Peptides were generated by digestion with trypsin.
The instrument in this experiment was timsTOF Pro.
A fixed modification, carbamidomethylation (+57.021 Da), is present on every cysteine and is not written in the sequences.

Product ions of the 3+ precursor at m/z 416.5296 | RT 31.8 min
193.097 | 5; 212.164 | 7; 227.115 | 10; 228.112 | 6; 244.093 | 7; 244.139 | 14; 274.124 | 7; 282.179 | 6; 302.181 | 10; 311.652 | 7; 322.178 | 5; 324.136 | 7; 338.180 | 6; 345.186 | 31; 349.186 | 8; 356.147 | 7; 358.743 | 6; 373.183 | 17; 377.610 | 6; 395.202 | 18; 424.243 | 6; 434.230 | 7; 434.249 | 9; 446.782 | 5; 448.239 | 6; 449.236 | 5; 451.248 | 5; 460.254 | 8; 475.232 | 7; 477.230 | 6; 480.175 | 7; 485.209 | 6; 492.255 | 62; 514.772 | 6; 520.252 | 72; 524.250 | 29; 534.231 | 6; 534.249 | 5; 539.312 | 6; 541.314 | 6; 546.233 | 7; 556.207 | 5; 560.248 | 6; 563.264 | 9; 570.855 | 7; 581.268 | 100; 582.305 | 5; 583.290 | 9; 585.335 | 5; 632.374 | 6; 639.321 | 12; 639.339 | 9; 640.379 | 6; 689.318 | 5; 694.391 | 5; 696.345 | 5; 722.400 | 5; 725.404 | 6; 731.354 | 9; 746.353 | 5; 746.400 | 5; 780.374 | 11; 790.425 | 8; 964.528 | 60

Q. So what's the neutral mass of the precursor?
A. 1246.567 Da; that is (m/z − 1.00728) times 3.

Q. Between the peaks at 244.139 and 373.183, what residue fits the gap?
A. Observed difference: 129.044. Matching residue: glutamate (E). Residue mass: 129.043.

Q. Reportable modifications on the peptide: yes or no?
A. No reportable modification.

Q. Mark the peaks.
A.
- 227.115: b2-NH3
- 244.093: internal GEG
- 244.139: b2
- 338.180: y2
- 345.186: a3
- 373.183: b3
- 395.202: y3
- 492.255: a4
- 520.252: b4
- 524.250: y4
- 563.264: y5-H2O
- 581.268: y5

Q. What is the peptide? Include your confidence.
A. {"SREFFGEGYR": "99%"}

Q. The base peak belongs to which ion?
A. The annotation at m/z 581.268 is y5, which stands for the last 5 residues (GEGYR), charge 1+.

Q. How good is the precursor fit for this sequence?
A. Compared with the calculated m/z (416.5316), the error amounts to -4.9 ppm.

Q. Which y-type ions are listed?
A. y2, y3, y4 and y5.